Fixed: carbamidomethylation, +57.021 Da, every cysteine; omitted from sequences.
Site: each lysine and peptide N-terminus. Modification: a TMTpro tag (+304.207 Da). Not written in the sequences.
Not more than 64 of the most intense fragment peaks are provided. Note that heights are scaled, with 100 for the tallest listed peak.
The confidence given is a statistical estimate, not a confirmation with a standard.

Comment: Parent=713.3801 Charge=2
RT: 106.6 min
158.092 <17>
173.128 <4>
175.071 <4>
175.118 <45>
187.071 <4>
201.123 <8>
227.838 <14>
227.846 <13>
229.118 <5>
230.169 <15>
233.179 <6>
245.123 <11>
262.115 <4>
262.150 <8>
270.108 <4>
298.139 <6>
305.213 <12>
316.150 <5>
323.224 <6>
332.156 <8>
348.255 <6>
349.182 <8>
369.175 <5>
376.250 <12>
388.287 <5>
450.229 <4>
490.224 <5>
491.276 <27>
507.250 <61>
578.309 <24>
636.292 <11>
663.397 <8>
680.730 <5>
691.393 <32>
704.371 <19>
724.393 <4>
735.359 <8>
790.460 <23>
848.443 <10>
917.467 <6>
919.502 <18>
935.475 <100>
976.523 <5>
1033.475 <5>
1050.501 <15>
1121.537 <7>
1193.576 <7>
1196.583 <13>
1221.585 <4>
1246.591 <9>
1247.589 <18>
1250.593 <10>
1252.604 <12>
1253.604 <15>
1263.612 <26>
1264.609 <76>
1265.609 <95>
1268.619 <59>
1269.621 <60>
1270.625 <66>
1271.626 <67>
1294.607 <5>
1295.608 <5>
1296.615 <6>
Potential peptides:
1. ADSLVEGTSSR 0.99
Chemical formula: C52[13C]7H101N15[15N]2O23
Calculated mass: 1424.7432 Da
Intensity explained: 46%
Bonds covered: 10 of 10
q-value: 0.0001
Taxon: Homo sapiens
Stretches of unproven order: none
Fragment ions: y1-17 (158.092), internal-SL-28 (173.128), internal-SS (175.071), y1 (175.118), internal-EG (187.071), internal-SL (201.123), internal-VE (229.118), y2-17 (245.123), y2 (262.150), internal-DSL-18 (298.139), intact tag (305.213), internal-DSL (316.150), y3-17 (332.156), a1 (348.255), y3 (349.182), b1 (376.250), y4 (450.229), y5-17 (490.224), b2 (491.276), y5 (507.250), b3 (578.309), y6 (636.292), a4 (663.397), b4 (691.393), prec-18^2+ (704.371), y7 (735.359), b5 (790.460), y8 (848.443), y9-18 (917.467), b6 (919.502), y9 (935.475), b7 (976.523), y10-17 (1033.475), y10 (1050.501)

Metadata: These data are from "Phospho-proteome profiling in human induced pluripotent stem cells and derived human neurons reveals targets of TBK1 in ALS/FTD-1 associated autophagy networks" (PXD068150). Species sampled: Homo sapiens. The proteins had been digested by trypsin. The method of fragmentation was HCD.